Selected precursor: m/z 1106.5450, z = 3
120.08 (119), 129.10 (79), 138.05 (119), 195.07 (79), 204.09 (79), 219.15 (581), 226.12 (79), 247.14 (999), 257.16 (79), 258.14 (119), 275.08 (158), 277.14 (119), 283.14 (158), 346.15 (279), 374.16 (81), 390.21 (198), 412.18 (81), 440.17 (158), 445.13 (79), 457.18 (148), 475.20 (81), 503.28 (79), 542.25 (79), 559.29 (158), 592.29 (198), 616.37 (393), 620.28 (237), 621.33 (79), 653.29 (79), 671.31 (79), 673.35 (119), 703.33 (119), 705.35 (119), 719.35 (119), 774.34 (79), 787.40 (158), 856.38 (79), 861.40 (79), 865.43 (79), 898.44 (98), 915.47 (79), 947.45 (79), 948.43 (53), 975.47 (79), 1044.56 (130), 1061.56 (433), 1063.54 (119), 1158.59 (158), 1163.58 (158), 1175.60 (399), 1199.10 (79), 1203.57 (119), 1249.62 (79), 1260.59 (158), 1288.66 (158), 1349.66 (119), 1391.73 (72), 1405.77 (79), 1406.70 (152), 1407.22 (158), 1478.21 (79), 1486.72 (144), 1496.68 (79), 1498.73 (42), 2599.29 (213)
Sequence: VFVC[Carbamidomethyl]GGVTTASDVQTKDYTINPNAYLLDQK
Conf.: 0.90
Close rivals: n/a
Modifications: carbamidomethylation on C4; Molecular formula: C146H229N37O49S; Monoisotopic mass: 3316.6286 Da; Backbone bonds with an ion: 12 of 29; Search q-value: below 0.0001; Organism: Sus scrofa; Precursor neutral mass: 3316.613 Da; Stretches of unproven order: V1-F2, S11-I20, P22-Y25, L27-K30
Annotation: {"120.08": "imm. F", "219.15": "a2", "247.14": "b2", "258.14": "y2-NH3", "275.08": "C[Carbamidomethyl]GG internal", "283.14": "PNA internal", "503.28": "y4", "559.29": "PNAYL internal", "592.29": "a6", "616.37": "y5", "620.28": "b6", "719.35": "b7", "1061.56": "y9", "1158.59": "y10-NH3", "1163.58": "y20^2", "1175.60": "y10", "1199.10": "y21^2", "1249.62": "y22^2", "1349.66": "y24^2", "1406.70": "y26^2", "1478.21": "y27-NH3^2", "1486.72": "y27^2", "2599.29": "y23"}

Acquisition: The sample was sourced from Sus scrofa domesticus. Recorded for this sample: material: spermatozoa. For digestion, trypsin was used. Measured on TripleTOF 5600.